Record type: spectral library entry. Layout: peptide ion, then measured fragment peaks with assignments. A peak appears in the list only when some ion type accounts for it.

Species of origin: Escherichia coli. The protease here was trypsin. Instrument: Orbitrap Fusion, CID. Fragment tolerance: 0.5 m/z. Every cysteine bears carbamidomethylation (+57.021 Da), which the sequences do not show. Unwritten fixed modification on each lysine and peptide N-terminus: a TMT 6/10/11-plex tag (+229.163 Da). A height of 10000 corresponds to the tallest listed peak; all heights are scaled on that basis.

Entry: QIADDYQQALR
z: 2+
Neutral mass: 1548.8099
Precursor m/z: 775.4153
# m/z intensidade atribuição
330.16 1294 a1
358.22 4121 b1
443.19 641 a2
471.29 2893 b2
487.30 270 y4
542.47 2059 b3
615.27 320 y5
657.42 10000 b4
744.36 401 a5
754.49 643 b5-H2O
761.41 516 y6-NH3
766.63 4763 prec-H2O^2
778.39 359 y6
893.42 8174 y7
894.41 864 y7+i
935.44 1090 b6
990.55 266 y8-H2O
991.48 270 y8-NH3
1008.49 1835 y8
1063.49 1810 b7
1079.48 4988 y9
1080.54 665 y9+i
1173.50 280 b8-H2O
1174.45 918 b8-NH3
1175.40 285 b8-NH3+i
1191.52 1147 b8
1192.56 5396 y10
1193.57 661 y10+i
1262.55 1304 b9
1263.54 307 b9+i
1375.68 1693 b10
1376.56 342 b10+i
//
Certainty: 99%

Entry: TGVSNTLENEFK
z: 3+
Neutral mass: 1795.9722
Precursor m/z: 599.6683
# m/z intensidade atribuição
376.26 3372 y1
377.26 348 y1+i
383.79 427 y4^2
386.15 223 b6-H2O^2
395.26 504 b6^2
442.76 1387 b7-H2O^2
448.19 209 y5^2
451.84 1097 b7^2
487.32 580 b3
507.24 290 b8-H2O^2
516.33 1437 b8^2
523.35 4795 y2
524.39 773 y2+i
573.31 453 b9^2
637.87 10000 b10^2
652.34 696 y3
653.53 106 y3+i
688.30 278 b5
711.49 1941 b11^2
749.37 539 y4-NH3
750.38 134 y4-NH3+i
766.39 815 y4
767.38 219 y4+i
771.36 230 b6-H2O
789.40 722 b6
790.45 176 b6+i
878.43 903 y5-NH3
879.57 216 y5-NH3+i
895.50 605 y5
896.59 122 y5+i
902.50 1193 b7
903.61 322 b7+i
1031.57 1064 b8
1032.54 287 b8+i
//
Certainty: 99%